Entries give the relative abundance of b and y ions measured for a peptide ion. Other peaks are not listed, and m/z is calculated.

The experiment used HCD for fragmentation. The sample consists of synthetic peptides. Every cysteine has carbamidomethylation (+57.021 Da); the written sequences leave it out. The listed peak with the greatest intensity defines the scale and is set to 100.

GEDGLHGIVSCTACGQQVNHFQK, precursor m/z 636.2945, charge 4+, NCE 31
147.113 100 y1
187.071 90 b2
225.119 7 y5(3+)
275.171 21 y2
333.646 7 b7(2+)
415.865 9 y10(3+)
422.240 19 y3
439.722 5 b9(2+)
450.738 4 y7(2+)
473.226 15 y12(3+)
514.767 2 y8(2+)
543.278 65 y9(2+)
559.299 31 y4
563.253 4 b11(2+)
609.263 11 b6
623.293 39 y10(2+)
658.812 50 y11(2+)
666.284 12 b7
673.342 84 y5
690.991 13 y18(3+)
709.336 70 y12(2+)
772.410 34 y6
779.368 60 b8
789.351 10 y13(2+)
832.867 10 y14(2+)
878.437 34 b9
882.401 6 y15(2+)
885.880 2 b17(2+)
900.469 22 y7
935.415 2 b18(2+)
938.943 3 y16(2+)
965.469 16 b10
967.454 10 y17(2+)
1028.527 8 y8
1085.549 21 y9
1245.579 3 y10
1316.616 1 y11
1457.615 1 b14

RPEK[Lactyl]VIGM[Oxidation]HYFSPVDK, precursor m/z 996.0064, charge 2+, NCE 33
147.113 12 y1
254.161 10 b2
262.140 47 y2
361.208 8 y3
383.204 9 b3
458.261 100 y4
545.293 48 y5
568.798 17 b9(2+)
650.329 13 b10(2+)
682.388 14 b5
692.361 26 y6
795.472 13 b6
852.494 5 b7
855.425 11 y7
869.429 20 y14(2+)
999.529 17 b8

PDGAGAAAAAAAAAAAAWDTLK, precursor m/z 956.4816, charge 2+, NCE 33
147.113 17 y1
213.087 3 b2
260.197 3 y2
270.108 3 b3
341.146 12 b4
398.167 9 b5
469.204 10 b6
611.278 5 b8
753.353 6 b10
824.390 9 b11
895.427 6 b12
1372.722 100 y15